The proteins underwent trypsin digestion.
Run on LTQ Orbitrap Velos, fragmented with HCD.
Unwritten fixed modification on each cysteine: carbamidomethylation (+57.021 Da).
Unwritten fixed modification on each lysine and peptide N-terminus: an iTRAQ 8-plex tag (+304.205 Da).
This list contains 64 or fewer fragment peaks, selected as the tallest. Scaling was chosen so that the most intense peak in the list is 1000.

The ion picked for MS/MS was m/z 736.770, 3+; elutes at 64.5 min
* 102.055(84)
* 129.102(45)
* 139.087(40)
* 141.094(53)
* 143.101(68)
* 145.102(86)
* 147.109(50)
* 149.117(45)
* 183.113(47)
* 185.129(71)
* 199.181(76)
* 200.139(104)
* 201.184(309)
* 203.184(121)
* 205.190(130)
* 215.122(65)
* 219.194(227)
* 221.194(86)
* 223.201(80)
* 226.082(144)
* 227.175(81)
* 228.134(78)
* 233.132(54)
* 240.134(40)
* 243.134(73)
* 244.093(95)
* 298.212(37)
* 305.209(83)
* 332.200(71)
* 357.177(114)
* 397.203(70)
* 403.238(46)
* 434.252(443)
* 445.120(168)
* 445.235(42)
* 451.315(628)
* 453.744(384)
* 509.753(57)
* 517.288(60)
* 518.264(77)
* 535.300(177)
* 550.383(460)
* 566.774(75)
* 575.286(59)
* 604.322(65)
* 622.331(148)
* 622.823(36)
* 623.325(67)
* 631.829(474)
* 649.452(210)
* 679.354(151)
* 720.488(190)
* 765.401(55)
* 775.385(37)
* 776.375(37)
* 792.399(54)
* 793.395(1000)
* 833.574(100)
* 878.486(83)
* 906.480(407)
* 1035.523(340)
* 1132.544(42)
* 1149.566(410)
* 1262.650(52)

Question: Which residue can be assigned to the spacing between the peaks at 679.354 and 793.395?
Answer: The residue matching the gap of 114.041 is asparagine (N), residue mass 114.043.

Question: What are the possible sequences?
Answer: ETSGNLENLLLAVVK
Confidence: 0.99

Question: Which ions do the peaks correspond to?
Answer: E immonium = 102.055, int. LA = 185.129, int. LL-CO = 199.181, int. NL-CO = 200.139, int. EN-H2O = 226.082, int. LL = 227.175, int. NL = 228.134, int. LE = 243.134, int. EN = 244.093, int. LLA = 298.212, cleaved tag = 305.209, int. NLE = 357.177, b1 = 434.252, y1 = 451.315, b2-H2O = 517.288, b2 = 535.300, y2 = 550.383, b3-H2O = 604.322, b3 = 622.331, b3 isotope = 623.325, y3 = 649.452, b4 = 679.354, y4 = 720.488, a5 = 765.401, b5-H2O = 775.385, b5-NH3 = 776.375, b5 = 793.395, y5 = 833.574, a6 = 878.486, b6 = 906.480, b7 = 1035.523, b8-NH3 = 1132.544, b8 = 1149.566, b9 = 1262.650

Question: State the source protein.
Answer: Annexin A5 (Anxa5, P14668, Rattus norvegicus), residues 226 to 240.

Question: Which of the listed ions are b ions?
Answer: b1, b2, b3, b4, b5, b6, b7, b8 and b9.